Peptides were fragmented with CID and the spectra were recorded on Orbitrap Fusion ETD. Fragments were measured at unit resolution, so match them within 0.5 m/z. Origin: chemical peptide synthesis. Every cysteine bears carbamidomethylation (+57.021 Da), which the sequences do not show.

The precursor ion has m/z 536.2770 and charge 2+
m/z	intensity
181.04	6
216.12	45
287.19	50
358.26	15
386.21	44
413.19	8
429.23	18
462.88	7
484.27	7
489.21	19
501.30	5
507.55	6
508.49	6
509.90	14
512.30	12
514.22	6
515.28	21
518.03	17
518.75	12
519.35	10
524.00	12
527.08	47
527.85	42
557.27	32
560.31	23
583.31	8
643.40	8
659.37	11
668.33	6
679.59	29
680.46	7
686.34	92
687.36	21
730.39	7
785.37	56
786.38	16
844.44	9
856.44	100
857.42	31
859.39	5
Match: SQAVEKPPSE (0.90)
Modifications: none
Calculated mass: 1070.5244 Da
Explained intensity: 68%
Bond coverage: 6 of 9
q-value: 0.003
Neutral mass: 1070.539 Da
Peptide ends: one end was not made by the enzyme
Order not fixed by the main ion series: S1-Q2, P7-S9
Ions assigned: 216.12 is b(2); 287.19 is b(3); 358.26 is a(4); 386.21 is b(4); 429.23 is y(4); 462.88 is b(9)++; 515.28 is b(5); 527.08 is prec-H2O++; 557.27 is y(5); 643.40 is b(6); 668.33 is y(6)-H2O; 686.34 is y(6); 687.36 is y(6) isotope; 785.37 is y(7); 786.38 is y(7) isotope; 856.44 is y(8); 857.42 is y(8) isotope